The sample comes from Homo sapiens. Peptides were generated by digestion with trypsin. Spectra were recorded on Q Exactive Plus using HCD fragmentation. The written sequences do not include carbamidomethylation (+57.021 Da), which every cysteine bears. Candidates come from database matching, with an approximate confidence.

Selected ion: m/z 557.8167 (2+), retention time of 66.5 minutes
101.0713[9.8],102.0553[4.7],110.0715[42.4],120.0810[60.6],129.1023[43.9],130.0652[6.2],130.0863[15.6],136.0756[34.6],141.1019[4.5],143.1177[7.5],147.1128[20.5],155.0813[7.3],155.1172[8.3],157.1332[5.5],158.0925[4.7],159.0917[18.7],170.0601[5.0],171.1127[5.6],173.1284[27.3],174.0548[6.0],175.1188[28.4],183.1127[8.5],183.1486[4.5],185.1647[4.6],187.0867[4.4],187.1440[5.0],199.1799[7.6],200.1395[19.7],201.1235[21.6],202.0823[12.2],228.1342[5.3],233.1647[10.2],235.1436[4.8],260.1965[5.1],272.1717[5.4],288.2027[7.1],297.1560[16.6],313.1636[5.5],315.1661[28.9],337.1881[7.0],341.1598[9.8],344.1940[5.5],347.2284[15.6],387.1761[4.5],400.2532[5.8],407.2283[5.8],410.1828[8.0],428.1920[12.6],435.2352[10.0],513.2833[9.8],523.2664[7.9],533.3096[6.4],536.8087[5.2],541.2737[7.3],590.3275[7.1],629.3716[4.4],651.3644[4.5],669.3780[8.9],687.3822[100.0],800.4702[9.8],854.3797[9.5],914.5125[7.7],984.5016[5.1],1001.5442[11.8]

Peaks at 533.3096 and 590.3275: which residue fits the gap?
Peak-to-peak difference 57.0179; matches glycine (G), residue mass 57.0215.

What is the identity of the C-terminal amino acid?
K = lysine.

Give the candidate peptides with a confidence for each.
LSNLPGWSLK, 99%

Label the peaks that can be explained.
687.3822,y_6
129.1023,y_1-H2O
315.1661,b_3
173.1284,a_2
201.1235,b_2
147.1128,y_1
200.1395,internal NL-CO
159.0917,immonium W
297.1560,b_3-H2O
130.0863,y_1-NH3
347.2284,y_3
428.1920,internal PGWS
202.0823,internal SN
1001.5442,y_9
341.1598,internal PGW
800.4702,y_7
669.3780,y_6-H2O
183.1127,b_2-H2O
914.5125,y_8
155.0813,internal PG
541.2737,internal PGWSL
590.3275,y_5
533.3096,y_4
344.1940,y_6++
228.1342,internal NL
260.1965,y_2

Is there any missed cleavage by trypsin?
Zero missed sites.

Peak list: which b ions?
b2 and b3.